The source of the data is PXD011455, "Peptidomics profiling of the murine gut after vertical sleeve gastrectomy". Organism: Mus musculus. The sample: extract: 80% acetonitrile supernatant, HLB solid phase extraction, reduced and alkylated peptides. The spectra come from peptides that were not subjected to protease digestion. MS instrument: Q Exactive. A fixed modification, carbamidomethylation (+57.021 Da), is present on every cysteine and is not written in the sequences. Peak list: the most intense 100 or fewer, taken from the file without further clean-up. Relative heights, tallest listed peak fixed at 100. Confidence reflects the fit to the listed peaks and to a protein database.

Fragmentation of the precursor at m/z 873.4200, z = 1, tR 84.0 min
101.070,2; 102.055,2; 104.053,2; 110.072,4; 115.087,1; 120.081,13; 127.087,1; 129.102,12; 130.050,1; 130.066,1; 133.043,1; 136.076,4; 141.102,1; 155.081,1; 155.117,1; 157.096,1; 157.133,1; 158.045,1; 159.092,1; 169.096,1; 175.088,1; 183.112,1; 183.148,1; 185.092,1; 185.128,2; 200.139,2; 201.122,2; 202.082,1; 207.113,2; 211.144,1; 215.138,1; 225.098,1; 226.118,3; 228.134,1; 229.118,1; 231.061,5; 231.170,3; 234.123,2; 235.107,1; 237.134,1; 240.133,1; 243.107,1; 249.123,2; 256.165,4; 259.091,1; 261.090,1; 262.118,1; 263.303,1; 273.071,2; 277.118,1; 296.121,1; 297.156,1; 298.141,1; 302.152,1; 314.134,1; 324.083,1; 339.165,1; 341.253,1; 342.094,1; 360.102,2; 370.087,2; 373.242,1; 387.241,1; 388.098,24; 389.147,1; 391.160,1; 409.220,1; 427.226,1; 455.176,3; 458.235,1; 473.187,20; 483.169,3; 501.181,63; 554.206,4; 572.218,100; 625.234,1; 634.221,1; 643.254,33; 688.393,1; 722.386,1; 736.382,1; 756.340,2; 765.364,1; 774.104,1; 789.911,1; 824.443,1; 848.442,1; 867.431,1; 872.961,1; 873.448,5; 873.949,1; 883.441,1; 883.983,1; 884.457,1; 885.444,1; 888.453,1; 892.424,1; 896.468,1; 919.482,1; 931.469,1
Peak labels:
231.170: y2
373.242: y4
158.045: b1
273.071: b2
388.098: b3
501.181: b4
572.218: b5
643.254: b6
756.340: b7
483.169: b4-H2O
554.206: b5-H2O
130.050: a1
360.102: a3
473.187: a4
157.133: internal IA-CO
185.128: internal IA
201.122: internal DI-CO
229.118: internal DI
231.061: internal DD
256.165: internal IAA
Leading candidate: [+42.0106]-DDDIAALV - 99%
Modifications: acetylation on the N-terminus
Elemental formula: C37H60N8O16
Intensity explained: 72%
Protein: Actin, cytoplasmic 1 (Actb, P60710)
Protein positions: 2-9
Precursor neutral mass: 872.413 Da
Residues the ladder does not order: none